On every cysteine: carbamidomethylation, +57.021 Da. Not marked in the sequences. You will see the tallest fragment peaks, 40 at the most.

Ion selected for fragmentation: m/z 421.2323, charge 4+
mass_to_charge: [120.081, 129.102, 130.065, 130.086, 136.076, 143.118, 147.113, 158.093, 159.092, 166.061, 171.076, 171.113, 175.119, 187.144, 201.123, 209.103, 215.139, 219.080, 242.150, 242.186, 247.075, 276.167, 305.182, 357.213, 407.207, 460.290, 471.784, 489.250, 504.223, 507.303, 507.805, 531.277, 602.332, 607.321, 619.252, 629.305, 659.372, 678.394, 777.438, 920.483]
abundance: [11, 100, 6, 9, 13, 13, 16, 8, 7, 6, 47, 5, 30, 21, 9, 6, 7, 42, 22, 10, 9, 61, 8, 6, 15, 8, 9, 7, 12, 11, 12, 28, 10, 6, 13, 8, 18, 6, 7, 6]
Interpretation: IKDLLAHGVVDNMTR
How sure: fairly high, 90%
PTMs: none; Chemical formula: C72H124N22O22S; Matched intensity: 24%; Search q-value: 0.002; Neutral mass: 1680.900 Da; Residues whose order the peaks leave open: I1-K2, L4-N12
Assigned peaks: 276.167 is y2, 175.119 is y1, 407.207 is y3, 619.252 is y5-NH3, 504.223 is y4-NH3, 242.186 is b2, 158.093 is y1-NH3, 357.213 is b3

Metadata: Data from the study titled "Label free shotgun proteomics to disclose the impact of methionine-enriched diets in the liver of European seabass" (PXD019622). Sampled organism(s): Dicentrarchus labrax. The sample: material: liver; time: 85 days of feeding. The proteins had been digested by trypsin. The instrument used was Q Exactive.